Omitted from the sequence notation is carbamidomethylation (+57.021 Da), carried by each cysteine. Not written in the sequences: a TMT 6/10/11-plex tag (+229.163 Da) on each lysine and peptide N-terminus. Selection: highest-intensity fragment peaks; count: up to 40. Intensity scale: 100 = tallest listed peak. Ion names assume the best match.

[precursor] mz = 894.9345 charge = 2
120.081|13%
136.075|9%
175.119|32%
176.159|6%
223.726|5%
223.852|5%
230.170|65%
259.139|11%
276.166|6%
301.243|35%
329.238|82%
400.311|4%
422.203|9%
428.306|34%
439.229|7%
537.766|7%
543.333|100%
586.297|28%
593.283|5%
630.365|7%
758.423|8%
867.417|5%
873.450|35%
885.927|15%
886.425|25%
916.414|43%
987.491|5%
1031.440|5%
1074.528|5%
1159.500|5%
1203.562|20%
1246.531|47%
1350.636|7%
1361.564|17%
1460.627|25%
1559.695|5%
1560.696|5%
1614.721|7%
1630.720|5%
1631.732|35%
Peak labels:
y1 +R: 175.119
y2 +T: 276.166
y3 +Y: 439.229
y4 +F: 586.297
y7 +NSE: 916.414
y8 +D: 1031.440
y9 +Q: 1159.500
y10 +S: 1246.531
y11 +D: 1361.564
y12 +V: 1460.627
b1 +V: 329.238
b2 +V: 428.306
b3 +D: 543.333
b4 +S: 630.365
b5 +Q: 758.423
b6 +D: 873.450
b7 +N: 987.491
b8 +S: 1074.528
b9 +E: 1203.562
b10 +F: 1350.636
y2-NH3: 259.139
y3-NH3: 422.203
a1: 301.243
a2: 400.311
prec-H2O 2+: 885.927
prec-NH3 2+: 886.425
imm(F): 120.081
imm(Y): 136.075
cleaved tag: 230.170
First choice: VVDSQDNSEFYTR, probability 99%
Mods: only the fixed ones | Elemental formula: C74[13C]4H118N19[15N]O28 | Theoretical neutral mass: 1787.8529 Da | Bonds covered: 12 of 12 | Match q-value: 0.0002

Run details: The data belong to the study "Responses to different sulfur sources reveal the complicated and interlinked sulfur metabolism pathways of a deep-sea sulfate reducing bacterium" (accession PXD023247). Organism(s): Oceanidesulfovibrio marinus. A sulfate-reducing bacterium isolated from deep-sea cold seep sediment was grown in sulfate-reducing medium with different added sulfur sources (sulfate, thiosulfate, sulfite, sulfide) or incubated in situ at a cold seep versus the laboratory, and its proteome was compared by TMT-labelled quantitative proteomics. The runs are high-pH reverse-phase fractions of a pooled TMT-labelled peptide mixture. Conditions of this sample: run type: fraction series; strain: CS1; material: cells. Protease used: trypsin. Acquisition: HCD on Q Exactive Plus.